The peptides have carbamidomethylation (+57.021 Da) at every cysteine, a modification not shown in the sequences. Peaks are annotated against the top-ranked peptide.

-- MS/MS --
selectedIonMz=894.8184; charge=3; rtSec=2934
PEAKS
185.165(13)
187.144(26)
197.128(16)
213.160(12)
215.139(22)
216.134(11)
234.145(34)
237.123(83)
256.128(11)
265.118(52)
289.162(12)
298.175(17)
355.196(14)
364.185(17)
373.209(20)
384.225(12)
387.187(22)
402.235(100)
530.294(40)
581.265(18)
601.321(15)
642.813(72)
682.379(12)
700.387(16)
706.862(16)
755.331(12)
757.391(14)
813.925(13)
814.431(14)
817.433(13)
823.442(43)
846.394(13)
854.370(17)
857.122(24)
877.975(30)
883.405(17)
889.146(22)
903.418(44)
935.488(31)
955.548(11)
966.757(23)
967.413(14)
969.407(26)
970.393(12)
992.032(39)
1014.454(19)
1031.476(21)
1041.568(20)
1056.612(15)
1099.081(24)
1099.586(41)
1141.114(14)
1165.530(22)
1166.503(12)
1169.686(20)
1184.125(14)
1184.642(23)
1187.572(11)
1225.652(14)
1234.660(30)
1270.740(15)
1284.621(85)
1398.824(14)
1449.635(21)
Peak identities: internal VL-CO = 185.17, a2 = 187.14, b2-H2O = 197.13, internal VL = 213.16, b2 = 215.14, y2-H2O = 216.13, y2 = 234.15, internal PAS = 256.13, b3-H2O = 298.18, b4-H2O = 355.20, b4 = 373.21, y4-H2O = 384.23, internal TGLD = 387.19, y4 = 402.24, y6 = 530.29, b6 = 601.32, y15 2+ = 642.81, b7-H2O = 682.38, b7 = 700.39, y16 2+ = 706.86, y17 2+ = 757.39, y18 2+ = 813.93, y18 2+ 13C = 814.43, y26 3+ = 823.44, y10 = 846.39, y27 3+ = 857.12, y19 2+ = 877.98, precursor-NH3 3+ = 889.15, y11 = 903.42, y20 2+ = 935.49, y21 2+ = 992.03, y12-NH3 = 1014.45, y12 = 1031.48, y22 2+ = 1041.57, y23 2+ = 1099.08, y23 2+ 13C = 1099.59, b24 2+ = 1141.11, b11 = 1169.69, y25 2+ = 1184.13, y14 = 1187.57, y26-H2O 2+ = 1225.65, y26 2+ = 1234.66, b12 = 1270.74, y15 = 1284.62, b13 = 1398.82
Top hit: ITTGLDVLDKLTKPGVQGGGSDGAPASK, probability 99%
Modifications: none
Molecular formula: C115H196N32O41
Error: +3.6 ppm
Organism: Frankia alni
Observed mass: 2681.433 Da
Order not fixed by the main ion series: G15-V16, G19-D22, G23-A24, P25-A26, S27-K28

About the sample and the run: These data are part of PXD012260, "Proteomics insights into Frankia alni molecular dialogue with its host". Sample from Frankia alni ACN14a. Conditions of this sample: strain: ACN14a. The digesting enzyme was trypsin. Note that the instrument was Q Exactive.